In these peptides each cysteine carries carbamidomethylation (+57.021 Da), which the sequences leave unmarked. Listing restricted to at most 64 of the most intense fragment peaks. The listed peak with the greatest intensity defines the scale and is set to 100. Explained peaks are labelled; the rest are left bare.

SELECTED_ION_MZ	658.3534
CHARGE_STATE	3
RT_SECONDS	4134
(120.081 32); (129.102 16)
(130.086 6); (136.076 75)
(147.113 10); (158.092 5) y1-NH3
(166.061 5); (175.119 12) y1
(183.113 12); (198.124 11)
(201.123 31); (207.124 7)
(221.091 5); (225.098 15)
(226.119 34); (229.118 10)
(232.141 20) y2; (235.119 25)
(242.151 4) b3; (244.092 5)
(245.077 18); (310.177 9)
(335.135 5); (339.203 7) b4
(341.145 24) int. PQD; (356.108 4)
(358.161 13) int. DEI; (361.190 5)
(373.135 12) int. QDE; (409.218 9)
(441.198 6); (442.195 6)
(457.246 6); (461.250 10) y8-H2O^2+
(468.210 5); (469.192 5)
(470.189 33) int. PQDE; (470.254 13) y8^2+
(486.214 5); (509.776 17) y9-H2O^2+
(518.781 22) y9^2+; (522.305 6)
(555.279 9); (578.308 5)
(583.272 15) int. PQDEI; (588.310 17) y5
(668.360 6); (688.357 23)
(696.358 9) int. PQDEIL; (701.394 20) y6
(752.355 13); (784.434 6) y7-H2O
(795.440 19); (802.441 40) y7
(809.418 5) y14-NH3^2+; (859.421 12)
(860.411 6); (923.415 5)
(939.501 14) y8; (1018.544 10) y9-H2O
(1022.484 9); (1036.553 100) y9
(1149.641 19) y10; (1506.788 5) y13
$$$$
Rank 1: AGIPQDEILPHTINLEGR [almost certain, 99%]
Chemical formula: C86H141N25O28 | Calculated monoisotopic mass: 1972.0378 Da | Mass error: +0.3 ppm | Cleavages seen: 11 of 17 | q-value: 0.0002 | Protein's organism: Treponema denticola | Stretches of unproven order: A1-I3, D6-I8, N14-E16
Another precursor seems to contribute: HSIAIPLGAFYK, charge 2, m/z 658.87; its peaks: y1 147.113; b2 225.098; y2 310.177; b4 409.218; y3 457.246; b5 522.305; y7 795.440

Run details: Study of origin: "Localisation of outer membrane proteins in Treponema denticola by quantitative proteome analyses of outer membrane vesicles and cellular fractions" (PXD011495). Sample origin: Treponema denticola ATCC 35405. Sample conditions: strain: ATCC 35405. The proteins had been digested by trypsin. Source instrument: Q Exactive.